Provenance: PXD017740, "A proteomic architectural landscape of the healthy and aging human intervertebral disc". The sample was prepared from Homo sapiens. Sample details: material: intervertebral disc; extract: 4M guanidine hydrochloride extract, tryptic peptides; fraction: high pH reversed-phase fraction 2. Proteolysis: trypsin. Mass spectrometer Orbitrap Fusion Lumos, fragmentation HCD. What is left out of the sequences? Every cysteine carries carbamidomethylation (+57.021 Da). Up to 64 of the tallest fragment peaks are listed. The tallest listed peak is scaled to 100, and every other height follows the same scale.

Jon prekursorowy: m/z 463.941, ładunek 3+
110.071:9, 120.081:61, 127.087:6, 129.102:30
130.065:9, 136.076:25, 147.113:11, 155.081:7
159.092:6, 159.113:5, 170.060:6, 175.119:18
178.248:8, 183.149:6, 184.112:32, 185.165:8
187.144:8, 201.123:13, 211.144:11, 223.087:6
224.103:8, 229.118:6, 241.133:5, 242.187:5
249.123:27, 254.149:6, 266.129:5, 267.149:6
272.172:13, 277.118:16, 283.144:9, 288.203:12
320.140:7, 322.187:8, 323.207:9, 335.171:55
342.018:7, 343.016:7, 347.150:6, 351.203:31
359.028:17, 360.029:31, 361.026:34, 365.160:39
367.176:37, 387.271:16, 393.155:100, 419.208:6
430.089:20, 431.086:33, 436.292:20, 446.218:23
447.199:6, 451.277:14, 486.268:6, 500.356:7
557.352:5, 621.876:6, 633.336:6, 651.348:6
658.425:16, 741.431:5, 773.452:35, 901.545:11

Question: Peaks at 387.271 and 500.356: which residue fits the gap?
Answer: The peaks are 113.085 apart, matching leucine or isoleucine (L/I) with residue mass 113.084.

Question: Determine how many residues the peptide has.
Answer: A total of 12 residues.

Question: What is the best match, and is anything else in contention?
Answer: FEVLKN(+0.98)GTLVIR (almost certain)

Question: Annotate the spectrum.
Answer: 175.119 -> y1; 288.203 -> y2; 387.271 -> y3; 500.356 -> y4; 658.425 -> y6; 773.452 -> y7; 901.545 -> y8; 451.277 -> y8^2; 557.352 -> y10^2; 621.876 -> y11^2; 277.118 -> b2; 249.123 -> a2; 120.081 -> immonium F

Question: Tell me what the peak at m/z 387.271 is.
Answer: Peak m/z 387.271 -> y3: the last 3 residues (VIR), charge 1+.